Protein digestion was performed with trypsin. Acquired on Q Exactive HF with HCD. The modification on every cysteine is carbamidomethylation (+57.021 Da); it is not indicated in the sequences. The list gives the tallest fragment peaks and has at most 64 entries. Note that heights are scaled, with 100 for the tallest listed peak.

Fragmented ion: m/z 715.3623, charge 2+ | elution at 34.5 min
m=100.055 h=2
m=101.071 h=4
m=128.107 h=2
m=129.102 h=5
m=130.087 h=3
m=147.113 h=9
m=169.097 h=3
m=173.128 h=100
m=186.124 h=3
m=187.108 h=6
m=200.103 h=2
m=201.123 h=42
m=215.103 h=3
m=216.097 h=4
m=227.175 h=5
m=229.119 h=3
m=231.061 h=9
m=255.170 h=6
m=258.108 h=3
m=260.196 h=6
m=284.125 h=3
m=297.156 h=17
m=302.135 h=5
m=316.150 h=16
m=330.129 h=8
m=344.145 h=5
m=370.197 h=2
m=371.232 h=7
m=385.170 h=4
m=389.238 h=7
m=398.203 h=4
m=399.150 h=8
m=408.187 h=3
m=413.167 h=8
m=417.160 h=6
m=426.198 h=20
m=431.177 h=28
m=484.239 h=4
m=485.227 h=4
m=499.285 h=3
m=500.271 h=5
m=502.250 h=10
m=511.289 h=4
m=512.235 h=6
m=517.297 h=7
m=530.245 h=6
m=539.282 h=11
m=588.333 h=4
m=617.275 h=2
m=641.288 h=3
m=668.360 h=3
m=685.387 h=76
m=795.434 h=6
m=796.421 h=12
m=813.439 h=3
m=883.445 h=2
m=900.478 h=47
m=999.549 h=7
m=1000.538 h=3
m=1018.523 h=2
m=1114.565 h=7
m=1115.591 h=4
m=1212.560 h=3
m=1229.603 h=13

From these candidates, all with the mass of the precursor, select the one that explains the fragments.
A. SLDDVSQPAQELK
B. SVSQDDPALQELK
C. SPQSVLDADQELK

A = SLDDVSQPAQELK.

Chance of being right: 0.99
Assignments:
- immonium Q, 101.071
- y1-18, 129.102
- y1-17, 130.087
- y1, 147.113
- int PA, 169.097
- a2, 173.128
- int VS, 187.108
- int AQ, 200.103
- b2, 201.123
- int DV, 215.103
- int SQ, 216.097
- int LD, 229.119
- int DD, 231.061
- int QE, 258.108
- y2, 260.196
- int DVS-18, 284.125
- int QPA, 297.156
- int DVS, 302.135
- b3, 316.150
- int DDV, 330.129
- int LDD, 344.145
- y3-18, 371.232
- y3, 389.238
- b4-18, 413.167
- int DDVS, 417.160
- int PAQE, 426.198
- b4, 431.177
- y4-18, 499.285
- y9^2, 500.271
- a5, 502.250
- b5-18, 512.235
- y4, 517.297
- b5, 530.245
- int PAQEL, 539.282
- y5, 588.333
- b6, 617.275
- y6-17, 668.360
- y6, 685.387
- y7-18, 795.434
- y7-17, 796.421
- y7, 813.439
- y8-17, 883.445
- y8, 900.478
- y9, 999.549
- y10, 1114.565
- y11-17, 1212.560
- y11, 1229.603